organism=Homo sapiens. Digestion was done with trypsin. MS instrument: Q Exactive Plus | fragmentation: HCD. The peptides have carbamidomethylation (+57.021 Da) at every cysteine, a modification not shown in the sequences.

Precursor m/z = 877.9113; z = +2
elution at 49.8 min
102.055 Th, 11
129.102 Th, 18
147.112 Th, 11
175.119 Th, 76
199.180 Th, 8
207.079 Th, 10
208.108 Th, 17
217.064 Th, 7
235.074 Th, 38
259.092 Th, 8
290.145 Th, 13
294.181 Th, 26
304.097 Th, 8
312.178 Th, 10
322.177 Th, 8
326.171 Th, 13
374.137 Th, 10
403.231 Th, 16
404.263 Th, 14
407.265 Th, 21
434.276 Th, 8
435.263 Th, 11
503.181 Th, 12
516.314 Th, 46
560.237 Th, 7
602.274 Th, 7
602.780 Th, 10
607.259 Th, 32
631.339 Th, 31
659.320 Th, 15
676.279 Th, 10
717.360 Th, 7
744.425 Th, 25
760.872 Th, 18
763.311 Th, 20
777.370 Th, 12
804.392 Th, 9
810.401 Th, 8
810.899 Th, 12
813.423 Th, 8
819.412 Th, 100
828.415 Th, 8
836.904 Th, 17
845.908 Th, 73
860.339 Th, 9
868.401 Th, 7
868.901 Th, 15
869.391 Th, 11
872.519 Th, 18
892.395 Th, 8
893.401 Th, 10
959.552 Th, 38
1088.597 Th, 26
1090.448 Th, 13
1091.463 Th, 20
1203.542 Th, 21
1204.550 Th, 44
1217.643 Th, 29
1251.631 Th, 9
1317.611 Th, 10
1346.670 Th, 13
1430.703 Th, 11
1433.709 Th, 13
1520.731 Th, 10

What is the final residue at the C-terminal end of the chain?
That is arginine (R).

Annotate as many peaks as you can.
y1 +R: 175.119
y2 +D: 290.145
y3 +L: 403.231
y4 +L: 516.314
y5 +D: 631.339
y6 +I: 744.425
y7 +K: 872.519
y8 +S: 959.552
y9 +E: 1088.597
y10 +E: 1217.643
y11 +E: 1346.670
y12 +S: 1433.709
y12^2: 717.360
y13 +S: 1520.731
y13^2: 760.872
y14^2 +S: 804.392
b2 +M(ox)S: 235.074
b2-H2O: 217.064
b3-H2O: 304.097
a2: 207.079
p-CH4SO^2: 845.908
p-H2O^2: 868.901
p-NH3^2: 869.391
internal-EE: 259.092
imm(E): 102.055

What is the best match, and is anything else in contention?
1. M(ox)SSSEEESKIDLLDR	confident

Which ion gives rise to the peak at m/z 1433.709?
That peak, m/z 1433.709, is y12: the last 12 residues (SEEESKIDLLDR), charge 1+.

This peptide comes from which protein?
Tyrosine--tRNA ligase, cytoplasmic (YARS1, P54577), residues 223 to 237.

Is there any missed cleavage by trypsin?
1; cleavage was missed after K9.